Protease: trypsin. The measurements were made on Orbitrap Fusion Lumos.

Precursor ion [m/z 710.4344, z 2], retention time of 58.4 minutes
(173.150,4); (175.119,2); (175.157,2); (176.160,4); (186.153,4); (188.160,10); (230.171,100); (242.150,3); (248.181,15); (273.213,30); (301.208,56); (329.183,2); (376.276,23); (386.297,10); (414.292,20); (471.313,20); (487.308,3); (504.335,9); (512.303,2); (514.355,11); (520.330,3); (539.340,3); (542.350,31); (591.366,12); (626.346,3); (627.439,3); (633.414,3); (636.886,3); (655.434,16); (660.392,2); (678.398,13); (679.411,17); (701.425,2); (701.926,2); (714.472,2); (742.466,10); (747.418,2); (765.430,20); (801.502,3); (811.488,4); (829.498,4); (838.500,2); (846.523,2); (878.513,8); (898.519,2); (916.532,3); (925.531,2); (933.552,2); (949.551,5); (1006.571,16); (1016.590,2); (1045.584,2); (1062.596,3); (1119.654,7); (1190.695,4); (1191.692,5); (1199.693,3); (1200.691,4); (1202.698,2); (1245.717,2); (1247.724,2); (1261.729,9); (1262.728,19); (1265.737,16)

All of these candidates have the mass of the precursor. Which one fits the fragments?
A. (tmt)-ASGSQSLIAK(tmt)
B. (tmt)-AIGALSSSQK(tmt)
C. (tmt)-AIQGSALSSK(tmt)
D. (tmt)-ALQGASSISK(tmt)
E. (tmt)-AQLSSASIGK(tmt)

(B)
b and y ions matched: 3 for A, 17 for B, 7 for C, 7 for D and 6 for E.

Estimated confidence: firm, 99%
Marked peaks: 230.17 = cleaved tag, 242.15 = int(IGA), 273.21 = a1, 301.21 = b1, 329.18 = int(GALS), 376.28 = y1, 386.30 = a2, 414.29 = b2, 471.31 = b3, 487.31 = y2-NH3, 504.34 = y2, 514.36 = a4, 542.35 = b4, 591.37 = y3, 627.44 = a5, 655.43 = b5, 660.39 = y4-H2O, 678.40 = y4, 701.43 = p-H2O++, 701.93 = p-NH3++, 714.47 = a6, 742.47 = b6, 747.42 = y5-H2O, 765.43 = y5, 801.50 = a7, 811.49 = b7-H2O, 829.50 = b7, 878.51 = y6, 898.52 = b8-H2O, 916.53 = b8, 949.55 = y7, 1006.57 = y8, 1119.65 = y9